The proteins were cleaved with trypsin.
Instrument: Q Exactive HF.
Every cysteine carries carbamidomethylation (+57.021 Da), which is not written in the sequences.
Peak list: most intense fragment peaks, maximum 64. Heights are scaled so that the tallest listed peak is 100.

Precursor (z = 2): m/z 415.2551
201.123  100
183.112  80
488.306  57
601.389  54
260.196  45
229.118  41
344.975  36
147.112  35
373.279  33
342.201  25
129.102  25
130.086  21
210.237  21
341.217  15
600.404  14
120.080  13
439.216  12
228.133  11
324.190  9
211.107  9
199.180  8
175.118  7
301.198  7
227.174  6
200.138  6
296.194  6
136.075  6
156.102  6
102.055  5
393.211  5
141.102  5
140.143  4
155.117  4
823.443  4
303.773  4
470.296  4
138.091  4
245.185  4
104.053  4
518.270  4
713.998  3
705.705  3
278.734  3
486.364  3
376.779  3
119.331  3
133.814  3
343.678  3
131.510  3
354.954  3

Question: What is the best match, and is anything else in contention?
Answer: EVLDLLK - highly likely

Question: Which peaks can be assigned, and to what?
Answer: a(2) = 201.123, y(4) = 488.306, y(5) = 601.389, y(2) = 260.196, b(2) = 229.118, y(1) = 147.112, y(3) = 373.279, b(3) = 342.201, y(1)-H2O = 129.102, y(1)-NH3 = 130.086, b(4)-H2O = 439.216, b(3)-H2O = 324.190, b(2)-H2O = 211.107, LL-CO internal = 199.180, y(5)²⁺ = 301.198, LL internal = 227.174, a(1) = 102.055, y(4)-H2O = 470.296

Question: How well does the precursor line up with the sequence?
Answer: The calculated m/z is 415.2551, so the error is 0.0 ppm.

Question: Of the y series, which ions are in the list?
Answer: y1, y2, y3, y4 and y5.